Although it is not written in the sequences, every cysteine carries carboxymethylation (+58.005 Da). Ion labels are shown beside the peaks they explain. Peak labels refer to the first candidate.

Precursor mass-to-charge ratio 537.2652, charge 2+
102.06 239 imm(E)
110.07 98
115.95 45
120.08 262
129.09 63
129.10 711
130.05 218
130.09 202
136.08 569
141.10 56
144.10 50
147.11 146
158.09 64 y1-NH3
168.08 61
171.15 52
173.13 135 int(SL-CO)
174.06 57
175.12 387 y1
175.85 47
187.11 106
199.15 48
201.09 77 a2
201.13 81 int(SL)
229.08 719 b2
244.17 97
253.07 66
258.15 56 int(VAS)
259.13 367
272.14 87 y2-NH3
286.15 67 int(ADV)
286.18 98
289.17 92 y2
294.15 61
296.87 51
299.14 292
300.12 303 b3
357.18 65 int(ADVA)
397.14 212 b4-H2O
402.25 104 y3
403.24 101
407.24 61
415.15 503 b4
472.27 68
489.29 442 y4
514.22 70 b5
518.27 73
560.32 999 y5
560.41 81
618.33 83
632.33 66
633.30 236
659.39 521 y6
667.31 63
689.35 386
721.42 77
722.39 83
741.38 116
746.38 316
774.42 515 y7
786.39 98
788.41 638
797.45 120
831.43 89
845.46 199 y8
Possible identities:
* [Formyl]-AEADVASLNR (highly likely)
Modifications: formylation on the N-terminus; Theoretical neutral mass: 1072.5149 Da; Precursor error: +0.9 ppm; Bond coverage: 8 of 9; Observed mass: 1072.516 Da; Residues the ladder does not order: A1-E2

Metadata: organism=Sus scrofa. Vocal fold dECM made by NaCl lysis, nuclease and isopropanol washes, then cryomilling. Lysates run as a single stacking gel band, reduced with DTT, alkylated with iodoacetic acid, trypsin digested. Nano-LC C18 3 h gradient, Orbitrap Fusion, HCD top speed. Proteolytic enzyme: trypsin. Recorded on Orbitrap Fusion.